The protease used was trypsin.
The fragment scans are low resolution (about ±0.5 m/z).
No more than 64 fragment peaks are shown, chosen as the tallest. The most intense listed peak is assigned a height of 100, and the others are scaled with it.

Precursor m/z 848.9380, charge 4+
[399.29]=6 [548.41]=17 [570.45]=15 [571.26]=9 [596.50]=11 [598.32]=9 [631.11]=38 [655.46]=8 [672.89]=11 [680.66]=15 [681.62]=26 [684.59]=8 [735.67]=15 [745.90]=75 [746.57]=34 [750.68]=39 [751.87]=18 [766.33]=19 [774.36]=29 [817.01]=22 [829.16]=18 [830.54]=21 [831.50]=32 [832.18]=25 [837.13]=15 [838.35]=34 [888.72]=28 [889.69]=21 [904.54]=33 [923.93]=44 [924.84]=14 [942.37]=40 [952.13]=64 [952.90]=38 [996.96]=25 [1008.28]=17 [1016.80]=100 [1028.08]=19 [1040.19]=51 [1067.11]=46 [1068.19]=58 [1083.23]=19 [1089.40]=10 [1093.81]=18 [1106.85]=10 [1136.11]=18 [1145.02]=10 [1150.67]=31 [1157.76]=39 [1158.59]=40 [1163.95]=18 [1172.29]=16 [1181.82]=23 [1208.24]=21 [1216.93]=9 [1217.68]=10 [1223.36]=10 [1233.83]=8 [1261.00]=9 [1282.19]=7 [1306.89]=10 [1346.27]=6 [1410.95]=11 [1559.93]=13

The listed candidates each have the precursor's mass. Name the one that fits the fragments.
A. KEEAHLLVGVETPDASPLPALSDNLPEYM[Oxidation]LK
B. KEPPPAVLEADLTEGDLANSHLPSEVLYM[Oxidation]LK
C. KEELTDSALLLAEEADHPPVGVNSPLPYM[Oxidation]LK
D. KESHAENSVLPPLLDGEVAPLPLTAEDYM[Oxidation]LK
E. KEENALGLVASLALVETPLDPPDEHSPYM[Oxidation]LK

Selected: B, KEPPPAVLEADLTEGDLANSHLPSEVLYM[Oxidation]LK.

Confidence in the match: 0.99
Labelled peaks: 570.45 -> y4+, 548.41 -> y9++, 952.13 -> y17++, 1016.80 -> y18++, 1067.11 -> y19++, 1216.93 -> y22++, 631.11 -> b12++, 681.62 -> b13++, 745.90 -> b14++, 774.36 -> b15++, 832.18 -> b16++, 888.72 -> b17++, 904.54 -> b26+++, 1172.29 -> y21-H2O++, 923.93 -> b18++ or y16++